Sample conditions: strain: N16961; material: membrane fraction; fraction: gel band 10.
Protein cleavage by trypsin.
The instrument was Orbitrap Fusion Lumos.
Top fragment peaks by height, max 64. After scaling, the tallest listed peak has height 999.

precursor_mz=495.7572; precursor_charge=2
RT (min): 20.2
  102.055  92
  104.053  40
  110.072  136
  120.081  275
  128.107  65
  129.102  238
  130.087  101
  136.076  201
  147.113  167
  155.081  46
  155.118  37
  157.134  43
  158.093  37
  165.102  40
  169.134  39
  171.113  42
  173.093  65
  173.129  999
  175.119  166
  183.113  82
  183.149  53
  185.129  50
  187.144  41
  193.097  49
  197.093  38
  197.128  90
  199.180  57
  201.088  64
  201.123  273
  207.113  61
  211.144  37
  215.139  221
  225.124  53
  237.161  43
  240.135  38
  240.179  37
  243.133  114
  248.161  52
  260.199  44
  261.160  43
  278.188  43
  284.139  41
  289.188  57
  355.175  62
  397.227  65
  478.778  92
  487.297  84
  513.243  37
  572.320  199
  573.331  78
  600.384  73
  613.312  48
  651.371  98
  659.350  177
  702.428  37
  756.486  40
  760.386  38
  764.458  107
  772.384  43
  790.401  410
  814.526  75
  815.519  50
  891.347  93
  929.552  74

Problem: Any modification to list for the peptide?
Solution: Nope.

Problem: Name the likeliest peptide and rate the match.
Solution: SIMSPWAAK (prob. 0.99)

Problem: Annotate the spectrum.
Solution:
147.113: y1
289.188: y3
572.320: y5
659.350: y6
790.401: y7
201.123: b2
129.102: y1-H2O
130.087: y1-NH3
772.384: y7-H2O
183.113: b2-H2O
173.129: a2
355.175: internal-PWA
104.053: imm(M)

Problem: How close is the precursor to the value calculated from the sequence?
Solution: -0.6 ppm, based on a calculated m/z of 495.7575.

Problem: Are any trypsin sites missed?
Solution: Count: 0.

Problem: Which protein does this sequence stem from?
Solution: Serine/threonine kinase YeaG (VC_1872, Q9KQX5), residues 174 to 182.